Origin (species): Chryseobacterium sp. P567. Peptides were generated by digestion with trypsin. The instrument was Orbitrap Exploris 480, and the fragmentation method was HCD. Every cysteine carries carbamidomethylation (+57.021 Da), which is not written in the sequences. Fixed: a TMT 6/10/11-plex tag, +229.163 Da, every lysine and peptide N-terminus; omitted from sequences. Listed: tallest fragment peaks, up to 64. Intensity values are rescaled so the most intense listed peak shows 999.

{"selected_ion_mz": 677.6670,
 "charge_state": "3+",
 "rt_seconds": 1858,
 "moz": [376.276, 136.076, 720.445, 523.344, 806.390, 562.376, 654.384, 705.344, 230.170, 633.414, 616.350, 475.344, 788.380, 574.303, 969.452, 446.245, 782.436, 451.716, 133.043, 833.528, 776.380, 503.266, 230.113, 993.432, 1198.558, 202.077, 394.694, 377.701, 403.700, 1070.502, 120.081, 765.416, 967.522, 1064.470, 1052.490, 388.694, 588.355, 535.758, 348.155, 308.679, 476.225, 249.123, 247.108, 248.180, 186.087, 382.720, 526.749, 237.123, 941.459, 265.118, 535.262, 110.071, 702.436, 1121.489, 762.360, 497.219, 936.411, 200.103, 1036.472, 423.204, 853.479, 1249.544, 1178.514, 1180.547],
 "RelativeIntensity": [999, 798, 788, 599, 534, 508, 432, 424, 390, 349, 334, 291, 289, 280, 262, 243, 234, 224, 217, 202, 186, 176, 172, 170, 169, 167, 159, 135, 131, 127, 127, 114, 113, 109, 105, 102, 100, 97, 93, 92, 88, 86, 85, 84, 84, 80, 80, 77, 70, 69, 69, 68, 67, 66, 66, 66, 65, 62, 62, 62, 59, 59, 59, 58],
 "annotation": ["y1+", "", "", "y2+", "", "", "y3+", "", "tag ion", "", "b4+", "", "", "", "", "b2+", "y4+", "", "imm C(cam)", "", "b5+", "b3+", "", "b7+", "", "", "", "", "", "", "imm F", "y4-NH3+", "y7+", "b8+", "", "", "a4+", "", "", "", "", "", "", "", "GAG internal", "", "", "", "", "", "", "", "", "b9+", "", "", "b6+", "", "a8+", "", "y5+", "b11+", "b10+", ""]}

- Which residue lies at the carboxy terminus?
  Lysine, K.

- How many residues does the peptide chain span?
  Peptide length = 15 residues.

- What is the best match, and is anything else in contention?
  TN[Deamidated]GLCCGAGGAQMFK - 0.98

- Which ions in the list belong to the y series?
  y1, y2, y3, y4, y5 and y7.

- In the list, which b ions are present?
  b2, b3, b4, b5, b6, b7, b8, b9, b10 and b11.

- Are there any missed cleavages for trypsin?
  None present.

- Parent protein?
  (Fe-S)-binding protein (EG352_13750, A0A1Z3W5K4, Chryseobacterium indologenes), residues 183 to 197 (other genes whose proteins hold it: 5).